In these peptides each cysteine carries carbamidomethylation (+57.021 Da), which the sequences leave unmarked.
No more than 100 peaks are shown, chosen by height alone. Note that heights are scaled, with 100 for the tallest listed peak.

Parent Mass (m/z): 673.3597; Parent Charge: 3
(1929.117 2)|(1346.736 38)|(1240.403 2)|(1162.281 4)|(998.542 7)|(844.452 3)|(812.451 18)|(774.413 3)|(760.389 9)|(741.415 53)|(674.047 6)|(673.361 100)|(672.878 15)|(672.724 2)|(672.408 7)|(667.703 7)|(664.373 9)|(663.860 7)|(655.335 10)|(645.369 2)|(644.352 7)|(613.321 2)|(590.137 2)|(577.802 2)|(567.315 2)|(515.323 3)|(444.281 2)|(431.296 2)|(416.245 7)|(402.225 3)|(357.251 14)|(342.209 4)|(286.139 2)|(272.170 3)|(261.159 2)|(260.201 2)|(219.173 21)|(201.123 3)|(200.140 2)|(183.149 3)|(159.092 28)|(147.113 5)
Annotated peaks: 147.113 y1 | 260.201 y2 | 357.251 y3 | 515.323 y5 | 644.352 y6 | 741.415 y7 | 812.451 y8 | 998.542 y9 | 286.139 b2 | 613.321 b5 | 760.389 b6 | 673.361 prec^3 | 261.159 int. FI | 159.092 immonium W
Possible sequences:
* K[Formyl]EDLVFIFWAPESAPLK | leaning, 70%
* [Formyl]-KEDLVFIFWAPESAPLK | doubtful, 20%
Precursor neutral mass: 2017.057 Da

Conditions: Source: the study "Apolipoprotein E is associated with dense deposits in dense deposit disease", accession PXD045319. The sample originates from Homo sapiens. Conditions of this sample: material: laser-microdissected glomeruli (FFPE kidney biopsy); clinical group: C3 glomerulonephritis. Digested with trypsin.